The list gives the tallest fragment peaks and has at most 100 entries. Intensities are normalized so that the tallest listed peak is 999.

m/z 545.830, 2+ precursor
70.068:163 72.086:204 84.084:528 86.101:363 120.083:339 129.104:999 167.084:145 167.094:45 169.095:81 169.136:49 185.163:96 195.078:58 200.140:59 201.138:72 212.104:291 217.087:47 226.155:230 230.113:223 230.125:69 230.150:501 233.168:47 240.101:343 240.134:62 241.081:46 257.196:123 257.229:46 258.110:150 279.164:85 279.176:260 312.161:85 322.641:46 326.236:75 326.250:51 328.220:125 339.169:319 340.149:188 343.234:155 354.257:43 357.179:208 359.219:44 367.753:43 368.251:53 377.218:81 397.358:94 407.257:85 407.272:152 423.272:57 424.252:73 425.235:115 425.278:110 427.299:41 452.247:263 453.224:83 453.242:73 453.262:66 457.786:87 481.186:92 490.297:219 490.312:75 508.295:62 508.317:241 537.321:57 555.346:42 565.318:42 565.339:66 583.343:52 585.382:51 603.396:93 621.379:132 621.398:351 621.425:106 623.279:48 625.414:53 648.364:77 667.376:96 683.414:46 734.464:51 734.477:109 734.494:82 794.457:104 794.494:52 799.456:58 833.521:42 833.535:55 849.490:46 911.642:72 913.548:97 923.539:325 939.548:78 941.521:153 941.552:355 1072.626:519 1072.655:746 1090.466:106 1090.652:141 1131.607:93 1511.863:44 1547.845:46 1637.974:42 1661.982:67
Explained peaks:
407.272  y3 +KFI
508.317  y4 +T
621.398  y5 +I
734.477  y6 +I
833.535  y7 +V
258.110  b2 +QE
357.179  b3 +V
583.343  b5 +II
490.297  y4-H2O
603.396  y5-H2O
240.101  b2-H2O
241.081  b2-NH3
339.169  b3-H2O
340.149  b3-NH3
452.247  b4-H2O
453.242  b4-NH3
565.339  b5-H2O
667.376  b6-NH3
941.552  b8-H2O
230.113  a2
537.321  precursor-NH3++
1090.652  precursor
343.234  int ITK
377.218  int TKF
120.083  immonium F
First choice: QEVIITKFI
Est. probability: 99%
Chemical formula: C52H87N11O14
Cleavages seen: 5 of 8
Source protein: Helicase-like transcription factor (HLTF, Q14527)
Organism: Homo sapiens

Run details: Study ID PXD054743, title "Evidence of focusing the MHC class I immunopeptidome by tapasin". Taxon: Homo sapiens. The study asks whether the peptide-editing chaperone tapasin focuses the MHC class I peptide repertoire toward high-affinity ligands. MHC class I peptides were eluted from 721.220 cells engineered to express tapasin and one of three closely related allomorphs: HLA-B*44:02 (tapasin dependent), HLA-B*44:05 (tapasin independent) or HLA-B*44:05 W147A (tapasin dependent). The peptides of each line were fractionated into pools and analysed by mass spectrometry. Enzyme: none (no digestion step). Acquisition instrument: TripleTOF 5600.